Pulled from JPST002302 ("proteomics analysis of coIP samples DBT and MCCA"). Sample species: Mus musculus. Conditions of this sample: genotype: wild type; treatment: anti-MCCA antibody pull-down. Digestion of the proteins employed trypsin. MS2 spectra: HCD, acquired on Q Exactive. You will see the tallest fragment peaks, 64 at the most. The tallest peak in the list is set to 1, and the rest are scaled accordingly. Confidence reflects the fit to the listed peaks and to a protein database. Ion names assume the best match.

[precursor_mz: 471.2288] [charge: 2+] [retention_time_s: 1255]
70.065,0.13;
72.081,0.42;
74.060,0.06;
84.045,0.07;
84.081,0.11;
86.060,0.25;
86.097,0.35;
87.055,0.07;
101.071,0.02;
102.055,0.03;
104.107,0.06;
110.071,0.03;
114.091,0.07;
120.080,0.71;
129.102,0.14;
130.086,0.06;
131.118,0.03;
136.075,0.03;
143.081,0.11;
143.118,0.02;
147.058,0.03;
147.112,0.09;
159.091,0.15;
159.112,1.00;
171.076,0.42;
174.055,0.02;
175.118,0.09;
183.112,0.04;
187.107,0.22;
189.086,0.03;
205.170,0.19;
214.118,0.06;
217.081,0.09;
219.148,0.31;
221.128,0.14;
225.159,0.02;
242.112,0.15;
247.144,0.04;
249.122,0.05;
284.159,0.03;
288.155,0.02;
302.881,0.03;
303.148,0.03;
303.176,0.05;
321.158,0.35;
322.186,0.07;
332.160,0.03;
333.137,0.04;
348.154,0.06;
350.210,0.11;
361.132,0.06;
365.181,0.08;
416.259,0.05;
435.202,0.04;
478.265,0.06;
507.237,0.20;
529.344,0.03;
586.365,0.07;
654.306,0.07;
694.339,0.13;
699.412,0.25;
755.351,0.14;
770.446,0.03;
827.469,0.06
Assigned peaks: 147.112 (y1 +K); 321.158 (y2 +C(pam)); 507.237 (y3 +W); 654.306 (y4 +F); 755.351 (y5 +T); 187.107 (b2 +SV); 288.155 (b3 +T); 129.102 (y1-H2O); 130.086 (y1-NH3); 303.148 (y2-H2O); 159.112 (a2); 221.128 (internal-TF-CO); 249.122 (internal-TF); 333.137 (internal-WC(pam)-CO); 361.132 (internal-WC(pam)); 435.202 (internal-TFW); 72.081 (imm(V)); 74.060 (imm(T)); 84.081 (imm(K-NH3)); 120.080 (imm(F)); 159.091 (imm(W))
Interpretation: SVTFWC(pam)K
How sure: strong, 90%
Modifications: propionamide on C6 | Molecular formula: C44H64N10O11S | Calculated monoisotopic mass: 940.4477 Da | Share of listed intensity explained: 51% | Bond coverage: 5 of 6 | Species: Mus musculus | Measured neutral mass: 940.443 Da